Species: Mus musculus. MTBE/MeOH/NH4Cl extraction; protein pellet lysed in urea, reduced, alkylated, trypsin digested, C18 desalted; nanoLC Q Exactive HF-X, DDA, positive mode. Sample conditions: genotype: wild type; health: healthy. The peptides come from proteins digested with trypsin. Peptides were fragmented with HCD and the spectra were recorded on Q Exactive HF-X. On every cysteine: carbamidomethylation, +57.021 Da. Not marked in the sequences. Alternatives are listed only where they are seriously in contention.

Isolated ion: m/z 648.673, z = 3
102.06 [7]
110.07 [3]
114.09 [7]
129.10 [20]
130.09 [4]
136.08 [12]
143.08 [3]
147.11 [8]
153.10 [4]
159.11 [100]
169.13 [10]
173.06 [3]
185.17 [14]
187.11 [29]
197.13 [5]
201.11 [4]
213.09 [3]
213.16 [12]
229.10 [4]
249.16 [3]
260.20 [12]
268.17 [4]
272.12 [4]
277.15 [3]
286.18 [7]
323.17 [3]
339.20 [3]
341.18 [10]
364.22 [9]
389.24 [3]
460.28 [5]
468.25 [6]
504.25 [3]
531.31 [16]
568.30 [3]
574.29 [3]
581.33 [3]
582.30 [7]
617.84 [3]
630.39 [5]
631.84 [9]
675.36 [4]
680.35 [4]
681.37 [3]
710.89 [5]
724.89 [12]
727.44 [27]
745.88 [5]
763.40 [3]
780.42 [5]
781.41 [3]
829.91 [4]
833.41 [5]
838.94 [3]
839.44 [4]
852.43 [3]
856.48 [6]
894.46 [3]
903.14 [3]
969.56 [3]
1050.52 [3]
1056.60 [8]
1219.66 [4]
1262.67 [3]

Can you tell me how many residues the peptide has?
Number of residues: 18.

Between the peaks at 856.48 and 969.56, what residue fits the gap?
Gap 113.08: leucine or isoleucine (L/I), residue mass 113.08.

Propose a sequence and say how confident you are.
GVPMPDKYSLEPVAAELK (high, 99%)

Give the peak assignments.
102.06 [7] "Imm-E"
110.07 [3] "unknown"
114.09 [7] "unknown"
129.10 [20] "a2"
130.09 [4] "y1-17"
136.08 [12] "Imm-Y"
143.08 [3] "unknown"
147.11 [8] "y1"
153.10 [4] "unknown"
159.11 [100] "unknown"
169.13 [10] "unknown"
173.06 [3] "unknown"
185.17 [14] "unknown"
187.11 [29] "unknown"
197.13 [5] "unknown"
201.11 [4] "unknown"
213.09 [3] "unknown"
213.16 [12] "unknown"
229.10 [4] "unknown"
249.16 [3] "unknown"
260.20 [12] "y2"
268.17 [4] "int(PVA)"
272.12 [4] "int(AAE)"
277.15 [3] "unknown"
286.18 [7] "unknown"
323.17 [3] "unknown"
339.20 [3] "int(PVAA)"
341.18 [10] "int(PDK)"
364.22 [9] "y7^2+"
389.24 [3] "y3"
460.28 [5] "y4"
468.25 [6] "int(PVAAE)"
504.25 [3] "int(PDKY)"
531.31 [16] "y5"
568.30 [3] "unknown"
574.29 [3] "unknown"
581.33 [3] "int(PVAAEL)"
582.30 [7] "unknown"
617.84 [3] "unknown"
630.39 [5] "y6"
631.84 [9] "unknown"
675.36 [4] "unknown"
680.35 [4] "unknown"
681.37 [3] "unknown"
710.89 [5] "unknown"
724.89 [12] "unknown"
727.44 [27] "y7"
745.88 [5] "unknown"
763.40 [3] "unknown"
780.42 [5] "y14^2+"
781.41 [3] "unknown"
829.91 [4] "unknown"
833.41 [5] "unknown"
838.94 [3] "unknown"
839.44 [4] "unknown"
852.43 [3] "unknown"
856.48 [6] "y8"
894.46 [3] "y16^2+"
903.14 [3] "unknown"
969.56 [3] "y9"
1050.52 [3] "unknown"
1056.60 [8] "y10"
1219.66 [4] "y11"
1262.67 [3] "unknown"